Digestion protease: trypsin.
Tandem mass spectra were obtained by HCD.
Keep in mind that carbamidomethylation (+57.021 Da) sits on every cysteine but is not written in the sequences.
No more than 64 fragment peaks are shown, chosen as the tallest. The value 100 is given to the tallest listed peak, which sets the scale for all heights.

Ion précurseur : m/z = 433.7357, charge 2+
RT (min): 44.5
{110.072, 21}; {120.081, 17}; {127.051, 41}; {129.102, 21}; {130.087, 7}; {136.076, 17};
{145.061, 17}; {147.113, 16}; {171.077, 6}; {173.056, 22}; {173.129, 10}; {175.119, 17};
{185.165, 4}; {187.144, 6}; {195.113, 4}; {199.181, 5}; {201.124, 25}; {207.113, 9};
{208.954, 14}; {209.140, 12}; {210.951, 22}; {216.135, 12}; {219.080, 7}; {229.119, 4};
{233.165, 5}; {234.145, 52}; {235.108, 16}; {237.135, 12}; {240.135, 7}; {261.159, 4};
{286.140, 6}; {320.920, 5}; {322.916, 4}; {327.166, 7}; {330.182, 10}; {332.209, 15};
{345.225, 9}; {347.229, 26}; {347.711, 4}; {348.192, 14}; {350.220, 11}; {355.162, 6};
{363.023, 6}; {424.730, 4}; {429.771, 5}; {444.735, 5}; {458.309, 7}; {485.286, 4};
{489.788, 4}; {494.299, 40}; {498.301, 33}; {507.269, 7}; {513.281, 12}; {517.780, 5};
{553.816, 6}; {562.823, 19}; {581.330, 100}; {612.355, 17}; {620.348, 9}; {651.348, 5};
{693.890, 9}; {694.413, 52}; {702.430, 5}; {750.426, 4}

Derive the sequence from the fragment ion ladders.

Precursor record: m/z 433.7357 | charge 2+ | neutral mass 865.457 Da.

y ions: C-terminus first, starting mass water plus a proton (19.018):
y1 147.113: +128.095 = K
y2 234.145: +87.032 = S
y3 347.229: +113.084 = L/I
y4 494.299: +147.070 = F
y5 581.330: +87.031 = S
y6 694.413: +113.083 = L/I
From the final y ion to the whole peptide (MH+): 172.05 = perhaps D + G (order unknown)

Reading the b ions from the N-terminus, with a proton (1.007) as the start:
b2 173.056: +172.049 = perhaps D + G (order unknown)
b3 286.140: +113.084 = L/I

Result: (172.049 Da)LSFLSK, incomplete where a mass is shown. I and L are not distinguished.

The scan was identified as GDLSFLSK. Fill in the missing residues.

The gap of 172.049 is GD, calculated 172.048.
Its calculated mass is 865.455 Da, and the precursor gives 865.457.

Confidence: confident, 99%
Peak labels: imm(F) (120.08); y_1-H2O (129.10); y_1-NH3 (130.09); a_2 (145.06); y_1 (147.11); b_2 (173.06); int LS-CO (173.13); int LS (201.12); int SF-CO (207.11); y_2-H2O (216.14); int DL (229.12); int FL-CO (233.17); y_2 (234.15); int SF (235.11); int FL (261.16); b_3 (286.14); int LSF-H2O (330.18); y_3 (347.23); y_6²⁺ (347.71); int LSF (348.19); b_4-H2O (355.16); parent-H2O²⁺ (424.73); y_4 (494.30); y_5 (581.33); y_6 (694.41)